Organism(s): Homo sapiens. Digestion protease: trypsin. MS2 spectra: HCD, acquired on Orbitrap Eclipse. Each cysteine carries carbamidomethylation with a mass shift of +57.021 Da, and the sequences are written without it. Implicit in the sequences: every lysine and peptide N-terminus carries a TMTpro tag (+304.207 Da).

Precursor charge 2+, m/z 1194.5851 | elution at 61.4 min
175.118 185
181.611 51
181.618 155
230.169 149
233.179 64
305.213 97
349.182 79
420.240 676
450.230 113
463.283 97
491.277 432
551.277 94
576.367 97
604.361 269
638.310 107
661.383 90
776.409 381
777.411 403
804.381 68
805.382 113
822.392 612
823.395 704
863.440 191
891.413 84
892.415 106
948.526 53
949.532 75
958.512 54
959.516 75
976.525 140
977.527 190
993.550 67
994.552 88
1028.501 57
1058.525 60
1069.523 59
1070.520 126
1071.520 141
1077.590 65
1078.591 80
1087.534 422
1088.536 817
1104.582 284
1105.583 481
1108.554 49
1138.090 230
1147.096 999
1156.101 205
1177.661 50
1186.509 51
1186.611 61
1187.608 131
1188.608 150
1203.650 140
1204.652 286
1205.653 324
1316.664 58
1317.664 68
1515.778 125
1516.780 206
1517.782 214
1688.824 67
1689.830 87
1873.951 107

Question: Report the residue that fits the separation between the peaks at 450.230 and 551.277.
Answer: Taking the difference yields 101.047, in agreement with threonine (T), residue mass 101.048.

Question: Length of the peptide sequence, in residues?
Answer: Its length is 20 residues.

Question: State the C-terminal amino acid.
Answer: Arginine (R).

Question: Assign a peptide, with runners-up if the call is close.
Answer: DALGDSLQVPVS(+79.97)PSSTTSSR [0.98]

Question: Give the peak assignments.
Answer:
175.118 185 y_1
181.611 51 n/a
181.618 155 n/a
230.169 149 n/a
233.179 64 n/a
305.213 97 whole tag
349.182 79 y_3
420.240 676 b_1
450.230 113 y_4
463.283 97 a_2
491.277 432 b_2
551.277 94 y_5
576.367 97 a_3
604.361 269 b_3
638.310 107 y_6
661.383 90 b_4
776.409 381 b_5
777.411 403 n/a
804.381 68 y_8-H2O
805.382 113 n/a
822.392 612 y_8
823.395 704 n/a
863.440 191 b_6
891.413 84 y_9-H3PO4
892.415 106 n/a
948.526 53 a_7
949.532 75 n/a
958.512 54 b_7-H2O
959.516 75 n/a
976.525 140 b_7
977.527 190 n/a
993.550 67 n/a
994.552 88 n/a
1028.501 57 n/a
1058.525 60 n/a
1069.523 59 n/a
1070.520 126 n/a
1071.520 141 n/a
1077.590 65 n/a
1078.591 80 n/a
1087.534 422 y_11-H3PO4
1088.536 817 n/a
1104.582 284 b_8
1105.583 481 n/a
1108.554 49 n/a
1138.090 230 n/a
1147.096 999 n/a
1156.101 205 n/a
1177.661 50 n/a
1186.509 51 n/a
1186.611 61 n/a
1187.608 131 n/a
1188.608 150 n/a
1203.650 140 b_9
1204.652 286 n/a
1205.653 324 n/a
1316.664 58 n/a
1317.664 68 n/a
1515.778 125 n/a
1516.780 206 n/a
1517.782 214 n/a
1688.824 67 n/a
1689.830 87 n/a
1873.951 107 n/a

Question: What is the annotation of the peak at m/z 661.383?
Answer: m/z 661.383, ion b_4, the first 4 residues (DALG), charge 1+.

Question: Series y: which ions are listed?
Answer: y1, y3, y4, y5, y6 and y8.

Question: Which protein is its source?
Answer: PALM2-AKAP2 fusion protein (PALM2AKAP2, Q9Y2D5), residues 372 to 391.

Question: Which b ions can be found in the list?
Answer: b1, b2, b3, b4, b5, b6, b7, b8 and b9.